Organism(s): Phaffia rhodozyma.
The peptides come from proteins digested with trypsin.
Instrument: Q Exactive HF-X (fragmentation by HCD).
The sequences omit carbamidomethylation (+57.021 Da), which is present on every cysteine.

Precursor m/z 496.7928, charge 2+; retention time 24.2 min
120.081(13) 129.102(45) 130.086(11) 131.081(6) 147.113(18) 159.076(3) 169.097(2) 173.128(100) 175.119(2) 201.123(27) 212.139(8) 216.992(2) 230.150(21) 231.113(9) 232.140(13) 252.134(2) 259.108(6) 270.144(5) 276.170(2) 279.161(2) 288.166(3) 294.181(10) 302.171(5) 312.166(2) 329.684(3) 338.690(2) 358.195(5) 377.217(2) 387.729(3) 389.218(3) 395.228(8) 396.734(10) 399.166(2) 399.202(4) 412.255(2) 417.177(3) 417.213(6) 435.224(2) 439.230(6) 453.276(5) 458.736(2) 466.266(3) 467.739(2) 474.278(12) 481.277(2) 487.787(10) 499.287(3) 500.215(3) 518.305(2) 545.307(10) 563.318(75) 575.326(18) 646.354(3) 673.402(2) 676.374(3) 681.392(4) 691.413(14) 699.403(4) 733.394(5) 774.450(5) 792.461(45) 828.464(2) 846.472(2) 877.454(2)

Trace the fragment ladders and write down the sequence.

Taking the precursor at m/z 496.7928 with its charge of 2+, we get a neutral mass of 991.571 Da.

The y ladder begins at 19.018 (water plus a proton) and is read from the C-terminus:
y1 147.113: +128.095 = K
y2 294.181: +147.068 = F
y3 395.228: +101.047 = T
y4 466.266: +71.038 = A
y5 563.318: +97.052 = P
y6 691.413: +128.095 = K
y7 792.461: +101.048 = T
From the final y ion to the full peptide (MH+): 200.12 = a gap that fits L/I + S, or T + V (order open)

Here is the b series, read from the N-terminus and starting from a proton (1.007):
b2 201.123: +200.116 = a gap that fits L/I + S, or T + V (order open)
b3 302.171: +101.048 = T
b? 699.403: +397.232 = residues not identified by this step
b? 846.472: +147.069 = F
From the final b ion to the whole peptide (MH+ minus water): 128.10 = K

So far the sequence reads [gap 200.116]TKPATFK, with masses in place of the unread parts.

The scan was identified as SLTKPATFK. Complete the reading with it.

SL weighs 200.116, for the gap of 200.116.
Peptide mass: 991.570 Da (calculated).

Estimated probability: 0.99
Fragment ions:
120.08,immonium F
129.10,y1-H2O
130.09,y1-NH3
147.11,y1
169.10,internal PA
173.13,a2
201.12,b2
212.14,internal TK-H2O
230.15,internal TK
252.13,internal PAT-H2O
270.14,internal PAT
276.17,y2-H2O
294.18,y2
302.17,b3
377.22,y3-H2O
387.73,y7-H2O++
395.23,y3
396.73,y7++
412.26,b4-H2O
417.21,internal PATF
453.28,y8++
466.27,y4
487.79,p-H2O++
545.31,y5-H2O
563.32,y5
673.40,y6-H2O
681.39,b7-H2O
691.41,y6
699.40,b7
774.45,y7-H2O
792.46,y7
828.46,b8-H2O
846.47,b8